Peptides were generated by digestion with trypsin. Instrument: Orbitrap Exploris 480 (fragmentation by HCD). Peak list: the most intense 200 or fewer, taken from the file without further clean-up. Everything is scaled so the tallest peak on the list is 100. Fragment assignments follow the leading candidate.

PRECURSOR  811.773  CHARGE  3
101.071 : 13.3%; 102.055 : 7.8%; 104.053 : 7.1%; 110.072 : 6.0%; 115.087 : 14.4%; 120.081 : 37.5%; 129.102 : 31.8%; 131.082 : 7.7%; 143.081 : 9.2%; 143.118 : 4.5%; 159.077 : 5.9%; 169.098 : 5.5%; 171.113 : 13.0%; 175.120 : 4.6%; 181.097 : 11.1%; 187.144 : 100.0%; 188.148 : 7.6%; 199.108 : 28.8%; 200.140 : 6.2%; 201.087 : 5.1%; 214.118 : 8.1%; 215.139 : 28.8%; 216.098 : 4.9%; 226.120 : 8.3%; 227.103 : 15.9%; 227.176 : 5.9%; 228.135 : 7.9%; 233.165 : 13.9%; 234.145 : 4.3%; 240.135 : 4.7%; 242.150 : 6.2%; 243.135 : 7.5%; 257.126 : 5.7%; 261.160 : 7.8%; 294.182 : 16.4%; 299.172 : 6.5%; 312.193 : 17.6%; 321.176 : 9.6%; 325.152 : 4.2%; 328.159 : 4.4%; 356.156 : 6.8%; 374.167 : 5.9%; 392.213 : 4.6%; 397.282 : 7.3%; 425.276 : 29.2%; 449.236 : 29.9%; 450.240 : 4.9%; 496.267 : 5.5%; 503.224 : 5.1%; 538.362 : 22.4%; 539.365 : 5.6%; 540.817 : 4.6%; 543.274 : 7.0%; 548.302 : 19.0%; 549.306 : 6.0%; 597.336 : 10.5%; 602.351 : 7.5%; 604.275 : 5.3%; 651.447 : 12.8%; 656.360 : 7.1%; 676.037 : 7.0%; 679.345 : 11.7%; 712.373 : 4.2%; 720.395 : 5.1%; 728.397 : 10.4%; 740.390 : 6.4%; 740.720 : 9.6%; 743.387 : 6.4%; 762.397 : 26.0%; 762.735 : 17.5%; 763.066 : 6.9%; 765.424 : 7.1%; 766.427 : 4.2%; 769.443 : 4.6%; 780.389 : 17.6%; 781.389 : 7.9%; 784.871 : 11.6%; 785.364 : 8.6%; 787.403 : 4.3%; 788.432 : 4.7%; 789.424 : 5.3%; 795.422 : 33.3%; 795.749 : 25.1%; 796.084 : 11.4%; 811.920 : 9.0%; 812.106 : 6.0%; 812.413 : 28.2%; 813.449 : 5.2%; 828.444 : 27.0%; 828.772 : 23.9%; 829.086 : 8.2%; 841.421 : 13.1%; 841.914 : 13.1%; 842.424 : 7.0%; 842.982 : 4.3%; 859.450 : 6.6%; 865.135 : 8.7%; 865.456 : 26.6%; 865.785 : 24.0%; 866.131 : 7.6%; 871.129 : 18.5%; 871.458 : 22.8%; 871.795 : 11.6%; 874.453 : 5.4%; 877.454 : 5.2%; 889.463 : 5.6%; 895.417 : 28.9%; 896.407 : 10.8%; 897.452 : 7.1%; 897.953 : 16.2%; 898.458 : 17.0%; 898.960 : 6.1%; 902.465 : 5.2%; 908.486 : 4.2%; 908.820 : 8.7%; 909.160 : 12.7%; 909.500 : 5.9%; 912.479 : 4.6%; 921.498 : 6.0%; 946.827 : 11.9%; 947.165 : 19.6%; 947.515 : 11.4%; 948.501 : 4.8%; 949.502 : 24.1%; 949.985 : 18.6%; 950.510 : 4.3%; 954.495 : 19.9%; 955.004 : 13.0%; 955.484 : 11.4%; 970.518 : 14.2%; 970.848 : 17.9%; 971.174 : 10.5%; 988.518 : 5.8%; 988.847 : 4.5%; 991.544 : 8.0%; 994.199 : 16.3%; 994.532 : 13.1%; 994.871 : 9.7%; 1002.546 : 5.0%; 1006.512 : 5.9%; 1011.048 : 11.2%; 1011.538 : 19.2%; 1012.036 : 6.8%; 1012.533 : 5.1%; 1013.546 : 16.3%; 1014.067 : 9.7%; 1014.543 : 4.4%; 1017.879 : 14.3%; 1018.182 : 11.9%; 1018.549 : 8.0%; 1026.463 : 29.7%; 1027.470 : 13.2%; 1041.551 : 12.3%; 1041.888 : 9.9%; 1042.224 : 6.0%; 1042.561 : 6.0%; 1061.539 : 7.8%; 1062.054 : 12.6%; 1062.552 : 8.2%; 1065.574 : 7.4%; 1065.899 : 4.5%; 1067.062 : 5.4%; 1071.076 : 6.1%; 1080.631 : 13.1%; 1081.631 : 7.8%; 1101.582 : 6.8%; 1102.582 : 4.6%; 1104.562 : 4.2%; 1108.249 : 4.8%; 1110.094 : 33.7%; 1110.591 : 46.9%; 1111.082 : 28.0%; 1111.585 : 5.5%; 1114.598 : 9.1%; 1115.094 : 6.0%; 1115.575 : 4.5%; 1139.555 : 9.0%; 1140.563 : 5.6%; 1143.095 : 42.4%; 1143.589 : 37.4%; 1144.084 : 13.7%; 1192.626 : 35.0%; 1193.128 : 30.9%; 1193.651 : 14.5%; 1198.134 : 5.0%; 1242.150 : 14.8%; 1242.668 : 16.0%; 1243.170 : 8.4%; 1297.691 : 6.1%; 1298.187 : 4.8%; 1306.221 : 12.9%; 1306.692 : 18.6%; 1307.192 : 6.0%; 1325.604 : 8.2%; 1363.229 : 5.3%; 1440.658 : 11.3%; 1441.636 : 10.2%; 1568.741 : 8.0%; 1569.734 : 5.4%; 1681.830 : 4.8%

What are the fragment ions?
234.15 = y2, 321.18 = y3, 392.21 = y4, 449.24 = y5, 548.30 = y6, 679.35 = y7, 780.39 = y8, 895.42 = y9, 1026.46 = y10, 1139.56 = y11, 1325.60 = y13, 1440.66 = y14, 1568.74 = y15, 784.87 = y15++, 1681.83 = y16, 841.42 = y16++, 897.95 = y17++, 954.50 = y18++, 1011.05 = y19++, 1110.09 = y21++, 740.39 = y21+++, 215.14 = b2, 312.19 = b3, 129.10 = y1-H2O, 762.40 = y8-H2O, 1101.58 = y21-NH3++, 294.18 = b3-H2O, 187.14 = a2, 216.10 = internal GAS, 228.14 = internal VGA, 425.28 = internal IPTL, 538.36 = internal PTLLI, 651.45 = internal PTLLII, 102.06 = immonium E, 104.05 = immonium M, 188.15 = a2 M+1, 450.24 = y5 M+1, 539.37 = internal PTLLI M+1, 549.31 = y6 M+1, 740.72 = y21+++ M+1, 781.39 = y8 M+1, 898.46 = y17++ M+1, 898.96 = y17++ M+2, 955.00 = y18++ M+1, 1027.47 = y10 M+1, 1110.59 = y21++ M+1, 1140.56 = y11 M+1, 1569.73 = y15 M+1

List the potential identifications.
TIPTLLIIKDGEIMDTMVGASSK (99%)